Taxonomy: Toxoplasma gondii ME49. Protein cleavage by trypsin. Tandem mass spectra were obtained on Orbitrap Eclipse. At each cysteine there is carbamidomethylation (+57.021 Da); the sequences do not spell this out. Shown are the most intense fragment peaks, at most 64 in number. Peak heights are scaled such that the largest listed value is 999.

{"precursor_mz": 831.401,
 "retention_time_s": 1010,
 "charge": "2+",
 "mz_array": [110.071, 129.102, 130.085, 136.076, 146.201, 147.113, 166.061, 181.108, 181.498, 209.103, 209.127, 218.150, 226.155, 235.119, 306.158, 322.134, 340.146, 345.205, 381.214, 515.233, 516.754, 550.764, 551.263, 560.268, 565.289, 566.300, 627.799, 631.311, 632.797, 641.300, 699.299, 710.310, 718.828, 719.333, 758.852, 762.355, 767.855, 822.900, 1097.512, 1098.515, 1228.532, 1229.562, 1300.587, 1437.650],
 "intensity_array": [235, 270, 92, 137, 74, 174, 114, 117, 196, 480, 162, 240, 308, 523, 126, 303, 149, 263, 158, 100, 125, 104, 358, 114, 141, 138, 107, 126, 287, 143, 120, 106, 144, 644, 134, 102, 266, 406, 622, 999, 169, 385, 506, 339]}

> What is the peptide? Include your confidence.
#1 KPHAMPHTMSYYAK (prob. 99%)

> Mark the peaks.
147.113,y(1)
218.150,y(2)
381.214,y(3)
631.311,y(5)
762.355,y(6)
1097.512,y(9)
718.828,y(12)(2+)
226.155,b(2)
565.289,b(5)
641.300,b(11)(2+)
129.102,y(1)-H2O
130.085,y(1)-NH3
710.310,y(12)-NH3(2+)
209.127,b(2)-NH3
345.205,b(3)-H2O
550.764,b(10)-H2O(2+)
306.158,PHA internal
340.146,HAM internal
110.071,immonium H
136.076,immonium Y

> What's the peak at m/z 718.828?
For m/z 718.828, the assignment is y(12)(2+): the last 12 residues (HAMPHTMSYYAK), charge 2+.

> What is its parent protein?
Phosphate carrier, putative (TGME49_278990, A0A125YTR3), residues 175 to 188.

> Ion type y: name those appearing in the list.
y1, y2, y3, y5, y6, y9 and y12.

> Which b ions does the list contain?
b2, b5 and b11.